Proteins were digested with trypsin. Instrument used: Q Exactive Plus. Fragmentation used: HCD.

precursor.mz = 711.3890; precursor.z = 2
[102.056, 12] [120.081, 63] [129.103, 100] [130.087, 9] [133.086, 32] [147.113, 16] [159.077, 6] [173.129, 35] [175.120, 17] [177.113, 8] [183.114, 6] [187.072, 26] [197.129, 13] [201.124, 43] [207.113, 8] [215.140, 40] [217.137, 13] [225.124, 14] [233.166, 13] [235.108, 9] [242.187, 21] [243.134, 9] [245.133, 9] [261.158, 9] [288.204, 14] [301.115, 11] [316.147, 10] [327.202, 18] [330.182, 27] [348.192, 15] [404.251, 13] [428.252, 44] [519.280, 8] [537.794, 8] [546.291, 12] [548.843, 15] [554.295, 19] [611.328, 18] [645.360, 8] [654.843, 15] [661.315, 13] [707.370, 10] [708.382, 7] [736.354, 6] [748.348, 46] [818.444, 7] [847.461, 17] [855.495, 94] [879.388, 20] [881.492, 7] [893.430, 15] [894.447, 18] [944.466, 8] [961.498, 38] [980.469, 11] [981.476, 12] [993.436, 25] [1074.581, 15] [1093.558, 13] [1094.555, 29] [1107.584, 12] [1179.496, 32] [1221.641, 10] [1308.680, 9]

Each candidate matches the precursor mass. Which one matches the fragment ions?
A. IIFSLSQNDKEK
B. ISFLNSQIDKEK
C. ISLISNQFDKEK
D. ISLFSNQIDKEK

B fits best.

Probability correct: 0.99
Assigned peaks:
immonium E 102.056
immonium F 120.081
y1-H2O 129.103
y1-NH3 130.087
y1 147.113
a2 173.129
b2-H2O 183.114
b2 201.124
b3-H2O 330.182
b3 348.192
y3 404.251
y4 519.280
y9++ 537.794
y10++ 611.328
y11++ 654.843
y7 847.461
y8-NH3 944.466
y8 961.498
y9 1074.581
y10 1221.641
y11 1308.680